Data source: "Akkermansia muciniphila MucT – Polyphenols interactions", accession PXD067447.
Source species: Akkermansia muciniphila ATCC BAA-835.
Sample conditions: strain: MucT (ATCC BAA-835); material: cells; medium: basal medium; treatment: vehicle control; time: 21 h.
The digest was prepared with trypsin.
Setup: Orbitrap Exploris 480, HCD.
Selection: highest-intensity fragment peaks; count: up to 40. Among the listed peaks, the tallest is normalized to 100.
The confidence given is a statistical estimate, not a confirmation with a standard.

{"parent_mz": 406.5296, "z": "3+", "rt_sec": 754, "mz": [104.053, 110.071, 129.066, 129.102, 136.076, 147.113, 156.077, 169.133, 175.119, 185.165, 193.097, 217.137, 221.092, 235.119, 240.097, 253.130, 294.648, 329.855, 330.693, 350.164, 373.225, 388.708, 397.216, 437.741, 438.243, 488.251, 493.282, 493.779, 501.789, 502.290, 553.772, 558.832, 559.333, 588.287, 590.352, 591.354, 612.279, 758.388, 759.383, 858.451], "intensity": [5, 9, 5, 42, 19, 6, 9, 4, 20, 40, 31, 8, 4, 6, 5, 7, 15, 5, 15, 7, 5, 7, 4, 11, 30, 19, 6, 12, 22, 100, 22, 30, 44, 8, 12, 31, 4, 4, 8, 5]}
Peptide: QQMLEPHTPH (very likely)
Chemical formula: C52H80N16O16S
Calculated mass: 1216.5659 Da
Bonds covered: 3 of 9
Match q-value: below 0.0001
Species: Akkermansia muciniphila
Precursor neutral mass: 1216.567 Da
Stretches of unproven order: Q1-E5, P6-T8
Marked peaks: 156.077 [y1+], 253.130 [y2+], 588.287 [y5+], 294.648 [y5++], 235.119 [y2-H2O+], 350.164 [y6-H2O++], 240.097 [b2-NH3+], 612.279 [b5-H2O+], 104.053 [imm M], 110.071 [imm H]